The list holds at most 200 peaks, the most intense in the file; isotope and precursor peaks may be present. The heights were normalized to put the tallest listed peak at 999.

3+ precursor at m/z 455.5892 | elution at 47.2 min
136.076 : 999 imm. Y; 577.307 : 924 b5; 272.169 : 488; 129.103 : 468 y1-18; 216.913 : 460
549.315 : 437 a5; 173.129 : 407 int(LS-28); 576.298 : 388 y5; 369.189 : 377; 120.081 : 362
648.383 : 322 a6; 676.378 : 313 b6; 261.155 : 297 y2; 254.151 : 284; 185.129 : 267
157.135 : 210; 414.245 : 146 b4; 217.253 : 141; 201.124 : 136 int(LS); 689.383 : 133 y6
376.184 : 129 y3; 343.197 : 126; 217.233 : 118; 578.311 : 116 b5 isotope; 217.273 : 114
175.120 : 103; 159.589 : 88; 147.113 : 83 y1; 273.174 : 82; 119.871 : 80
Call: RLGSYVLSIDNK
Confidence in the match: 99%
Modified residues: none | Elemental formula: C60H101N17O19 | Theoretical neutral mass: 1363.7460 Da | Precursor error: -0.1 ppm | Cleavages seen: 7 of 11 | From protein: NAD kinase (nadK, Q8DU98) | Taxon: Streptococcus mutans | Neutral mass: 1363.746 Da

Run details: organism=Streptococcus mutans serotype C. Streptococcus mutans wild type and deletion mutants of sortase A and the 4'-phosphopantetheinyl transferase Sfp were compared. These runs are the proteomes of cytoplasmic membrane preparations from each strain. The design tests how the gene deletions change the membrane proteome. Experimental condition: material: cytoplasmic membrane; medium: Terleckyj defined medium; genotype: sfp deletion. Protein digestion was performed with trypsin. These spectra were measured on Q Exactive HF.